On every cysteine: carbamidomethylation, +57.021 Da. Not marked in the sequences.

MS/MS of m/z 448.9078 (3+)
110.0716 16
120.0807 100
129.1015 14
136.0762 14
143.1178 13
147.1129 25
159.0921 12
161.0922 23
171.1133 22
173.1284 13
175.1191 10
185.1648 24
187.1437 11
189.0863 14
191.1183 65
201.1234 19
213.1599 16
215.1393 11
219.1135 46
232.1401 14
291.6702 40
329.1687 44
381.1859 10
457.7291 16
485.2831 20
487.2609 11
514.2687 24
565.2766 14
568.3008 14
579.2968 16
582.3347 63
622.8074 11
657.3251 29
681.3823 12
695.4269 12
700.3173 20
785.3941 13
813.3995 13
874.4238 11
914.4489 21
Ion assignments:
- 147.1129: y(1) +K
- 700.3173: y(5)
- 813.3995: y(6) +L
- 914.4489: y(7) +T
- 457.7291: y(7)^2
- 514.2687: y(8)^2 +L
- 219.1135: b(2) +AF
- 129.1015: y(1)-18
- 191.1183: a(2)
- 110.0716: H immonium
- 120.0807: F immonium
Best hit: AFVLTLCHQQK
Confidence: confident
PTMs: only the fixed ones
Elemental formula: C60H97N17O16S
Mass error: -0.3 ppm
Matched intensity: 40%
Backbone bonds with an ion: 6 of 10
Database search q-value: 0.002
Stretches of unproven order: A1-F2, C7-Q10

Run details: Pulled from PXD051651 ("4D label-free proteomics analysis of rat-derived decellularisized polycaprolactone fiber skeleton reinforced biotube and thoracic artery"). Species of origin: Rattus norvegicus. The sample: material: decellularized polycaprolactone fiber reinforced biotube. Digestion of the proteins employed trypsin. The fragmentation method was HCD, and the measurements were made on Orbitrap Fusion.